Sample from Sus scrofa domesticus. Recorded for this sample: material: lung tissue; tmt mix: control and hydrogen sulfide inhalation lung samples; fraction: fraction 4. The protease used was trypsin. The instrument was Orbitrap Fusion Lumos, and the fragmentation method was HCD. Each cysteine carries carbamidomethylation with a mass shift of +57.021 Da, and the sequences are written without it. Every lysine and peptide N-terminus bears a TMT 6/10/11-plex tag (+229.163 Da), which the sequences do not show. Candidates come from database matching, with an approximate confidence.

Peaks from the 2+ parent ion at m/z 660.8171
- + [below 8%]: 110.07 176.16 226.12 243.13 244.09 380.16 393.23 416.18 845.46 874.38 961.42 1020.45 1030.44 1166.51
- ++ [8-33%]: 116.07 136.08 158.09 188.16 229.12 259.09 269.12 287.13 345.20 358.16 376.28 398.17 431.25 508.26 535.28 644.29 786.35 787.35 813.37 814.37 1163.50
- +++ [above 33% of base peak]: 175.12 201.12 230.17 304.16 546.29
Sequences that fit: {"YDYDSSSVR": 0.99}
Chemical formula: C54[13C]4H86N13[15N]O21; Theoretical neutral mass: 1319.6196 Da; Precursor mass error: -0.0 ppm; Explained intensity: 37%; Taxon: Sus scrofa; Order not shown by the fragments: Y3-D4, S5-V8
Interpreted peaks: 136.08 (imm Y); 158.09 (y1-NH3); 175.12 (y1); 230.17 (intact tag); 393.23 (b1); 508.26 (b2); 535.28 (y5); 786.35 (b4); 813.37 (y7)